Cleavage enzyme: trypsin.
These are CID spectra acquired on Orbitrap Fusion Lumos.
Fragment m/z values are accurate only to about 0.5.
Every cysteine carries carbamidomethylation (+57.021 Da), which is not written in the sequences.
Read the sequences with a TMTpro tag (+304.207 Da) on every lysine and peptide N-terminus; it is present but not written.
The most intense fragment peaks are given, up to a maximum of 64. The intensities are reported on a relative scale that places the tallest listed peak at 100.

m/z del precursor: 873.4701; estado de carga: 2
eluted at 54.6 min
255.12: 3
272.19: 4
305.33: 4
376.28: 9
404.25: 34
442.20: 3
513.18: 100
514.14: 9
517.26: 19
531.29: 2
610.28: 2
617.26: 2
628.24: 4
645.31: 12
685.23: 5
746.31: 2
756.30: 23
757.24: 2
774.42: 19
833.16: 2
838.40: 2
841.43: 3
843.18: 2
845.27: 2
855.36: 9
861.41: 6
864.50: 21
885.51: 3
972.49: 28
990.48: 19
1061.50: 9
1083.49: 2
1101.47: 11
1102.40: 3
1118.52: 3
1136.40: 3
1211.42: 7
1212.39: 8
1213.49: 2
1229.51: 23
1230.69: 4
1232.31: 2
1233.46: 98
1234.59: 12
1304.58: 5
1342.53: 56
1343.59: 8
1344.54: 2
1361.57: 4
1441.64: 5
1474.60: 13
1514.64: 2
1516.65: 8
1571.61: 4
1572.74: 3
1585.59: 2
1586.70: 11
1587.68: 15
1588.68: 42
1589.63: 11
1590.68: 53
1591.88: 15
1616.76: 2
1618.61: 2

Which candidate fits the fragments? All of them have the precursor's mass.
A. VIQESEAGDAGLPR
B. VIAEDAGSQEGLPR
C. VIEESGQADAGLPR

The answer is A. Number of matched b and y ions: 24 for A, 11 for B and 14 for C.

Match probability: 99%
What each peak is: y2 (272.19) | y4 (442.20) | y5 (513.18) | y7 (685.23) | y8 (756.30) | y9 (885.51) | y11 (1101.47) | y12 (1229.51) | y13 (1342.53) | b1 (404.25) | b2 (517.26) | b3 (645.31) | b4 (774.42) | b5 (861.41) | b6 (990.48) | b7 (1061.50) | b8 (1118.52) | b9 (1233.46) | b10 (1304.58) | b11 (1361.57) | b12 (1474.60) | b13 (1571.61) | y2-NH3 (255.12) | y6-H2O (610.28) | y11-H2O (1083.49) | y12-H2O (1211.42) | y12-NH3 (1212.39) | a1 (376.28) | a3 (617.26) | a4 (746.31) | b6-H2O or y10 (972.49) | precursor-H2O 2+ (864.50) | y5 13C (514.14) | y11 13C (1102.40) | y12-NH3 13C (1213.49) | y12 13C (1230.69) | b9 13C (1234.59) | b13 13C (1572.74)